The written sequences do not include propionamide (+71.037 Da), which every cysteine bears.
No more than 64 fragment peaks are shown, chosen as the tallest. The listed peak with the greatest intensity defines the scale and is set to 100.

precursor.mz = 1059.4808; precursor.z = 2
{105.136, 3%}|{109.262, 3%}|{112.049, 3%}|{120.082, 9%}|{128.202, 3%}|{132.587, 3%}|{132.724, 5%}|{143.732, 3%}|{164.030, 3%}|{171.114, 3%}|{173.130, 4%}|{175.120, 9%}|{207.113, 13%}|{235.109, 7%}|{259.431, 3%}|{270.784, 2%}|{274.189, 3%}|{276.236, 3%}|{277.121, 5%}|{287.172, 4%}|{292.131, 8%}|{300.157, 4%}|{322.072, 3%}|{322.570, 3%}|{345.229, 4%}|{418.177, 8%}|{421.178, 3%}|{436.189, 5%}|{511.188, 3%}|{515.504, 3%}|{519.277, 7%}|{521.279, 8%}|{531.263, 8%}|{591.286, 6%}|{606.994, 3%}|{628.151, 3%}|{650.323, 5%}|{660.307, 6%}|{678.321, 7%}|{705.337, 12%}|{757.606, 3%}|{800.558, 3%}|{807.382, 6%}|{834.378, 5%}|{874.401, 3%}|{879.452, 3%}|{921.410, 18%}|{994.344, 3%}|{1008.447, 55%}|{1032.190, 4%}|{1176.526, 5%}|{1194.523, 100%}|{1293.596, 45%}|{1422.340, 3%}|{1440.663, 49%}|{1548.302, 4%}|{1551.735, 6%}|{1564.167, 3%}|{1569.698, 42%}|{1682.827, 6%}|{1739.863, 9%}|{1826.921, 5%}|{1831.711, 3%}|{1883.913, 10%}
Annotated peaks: 175.120 is y1; 274.189 is y2; 345.229 is y3; 519.277 is y4; 705.337 is y6; 834.378 is y7; 921.410 is y8; 1008.447 is y9; 1194.523 is y10; 1293.596 is y11; 1440.663 is y12; 1569.698 is y13; 235.109 is b2; 292.131 is b3; 436.189 is b5; 678.321 is b7; 1176.526 is y10-H2O; 418.177 is b5-H2O; 531.263 is b6-H2O; 660.307 is b7-H2O; 807.382 is b8-H2O; 207.113 is a2; 171.114 is int GL; 277.121 is int EF; 300.157 is int GLE; 120.082 is imm F
Proposed sequence: SFGSGLEFVWSSEGECAVR (confidence 0.99)
Elemental formula: C93H136N24O31S | Calculated mass: 2116.9524 Da | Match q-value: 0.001

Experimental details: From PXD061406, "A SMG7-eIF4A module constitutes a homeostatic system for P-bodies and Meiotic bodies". The analysed material came from Arabidopsis thaliana. The proteins had been digested by trypsin. Recorded with HCD fragmentation (instrument: LTQ Orbitrap Elite).